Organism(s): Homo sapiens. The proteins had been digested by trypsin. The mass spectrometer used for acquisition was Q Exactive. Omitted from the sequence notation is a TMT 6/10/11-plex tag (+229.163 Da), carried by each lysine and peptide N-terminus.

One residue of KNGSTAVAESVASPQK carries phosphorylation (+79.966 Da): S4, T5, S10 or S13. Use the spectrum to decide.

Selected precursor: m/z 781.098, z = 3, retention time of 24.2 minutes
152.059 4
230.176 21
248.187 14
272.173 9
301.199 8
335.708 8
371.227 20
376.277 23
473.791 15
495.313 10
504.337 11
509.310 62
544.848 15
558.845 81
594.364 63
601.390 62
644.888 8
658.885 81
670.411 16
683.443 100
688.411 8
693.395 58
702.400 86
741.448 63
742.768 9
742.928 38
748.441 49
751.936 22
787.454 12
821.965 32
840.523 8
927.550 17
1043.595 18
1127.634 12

Ion evidence (b(10)++ at 702.400, b(11)++ at 751.936 and b(12)++ at 787.454) fits S13, not S10. Ion(s) b(7)++ at 558.845, b(9)++ at 658.885 and b(10)++ at 702.400: match for S13, no match for T5. b(7)++ at 558.845, b(9)++ at 658.885 and b(10)++ at 702.400 can be explained by S13 but not by S4. The site is S13: KNGSTAVAESVAS(+79.97)PQK.

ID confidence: 0.99
Fragment ions: 376.277 is y(1) | 504.337 is y(2) | 601.390 is y(3) | 301.199 is y(3)++ | 473.791 is b(5)++ | 509.310 is b(6)++ | 558.845 is b(7)++ | 594.364 is b(8)++ | 658.885 is b(9)++ | 702.400 is b(10)++ | 751.936 is b(11)++ | 787.454 is b(12)++ | 670.411 is y(4)-H3PO4 | 335.708 is y(4)-H3PO4++ | 741.448 is y(5)-H3PO4 | 371.227 is y(5)-H3PO4++ | 840.523 is y(6)-H3PO4 | 927.550 is y(7)-H3PO4 | 1127.634 is y(9)-H3PO4 | 693.395 is b(10)-H2O++ | 742.928 is b(11)-H2O++ | 821.965 is b(13)-H3PO4++ | 748.441 is precursor-H3PO4+++